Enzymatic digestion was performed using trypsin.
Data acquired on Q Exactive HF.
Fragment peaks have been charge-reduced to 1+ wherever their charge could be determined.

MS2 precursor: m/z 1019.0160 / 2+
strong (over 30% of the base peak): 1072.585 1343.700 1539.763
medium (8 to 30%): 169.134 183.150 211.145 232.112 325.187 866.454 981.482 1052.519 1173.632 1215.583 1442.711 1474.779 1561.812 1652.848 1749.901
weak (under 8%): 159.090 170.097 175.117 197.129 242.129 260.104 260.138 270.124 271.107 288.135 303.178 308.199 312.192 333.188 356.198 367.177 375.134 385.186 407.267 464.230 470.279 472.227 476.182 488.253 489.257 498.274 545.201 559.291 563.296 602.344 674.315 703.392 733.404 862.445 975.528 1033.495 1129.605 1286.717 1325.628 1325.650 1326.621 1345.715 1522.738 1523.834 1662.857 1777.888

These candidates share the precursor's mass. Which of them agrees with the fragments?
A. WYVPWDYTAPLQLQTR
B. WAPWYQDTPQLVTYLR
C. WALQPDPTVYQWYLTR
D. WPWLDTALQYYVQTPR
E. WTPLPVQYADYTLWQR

E

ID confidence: 99%
Interpreted peaks: imm W = 159.090, int. PV-28 = 169.134, y(1) = 175.117, int. PL-28 = 183.150, int. PV = 197.129, int. PL = 211.145, a(2) = 260.138, b(2)-18 = 270.124, b(2) = 288.135, y(2) = 303.178, int. PLP = 308.199, int. TPL = 312.192, int. PVQ = 325.187, b(3)-18 = 367.177, b(3) = 385.186, int. PLPV = 407.267, a(4) = 470.279, y(3)-17 = 472.227, int. PVQY = 488.253, y(3) = 489.257, b(4) = 498.274, int. PVQYA = 559.291, y(4) = 602.344, int. PVQYAD = 674.315, y(5) = 703.392, y(6) = 866.454, y(7) = 981.482, y(8) = 1052.519, y(9) = 1215.583, y(10)-18 = 1325.628, y(10)-17 = 1326.621, y(11) = 1442.711, y(12)-17 = 1522.738, y(12) = 1539.763, y(13) = 1652.848, y(14) = 1749.901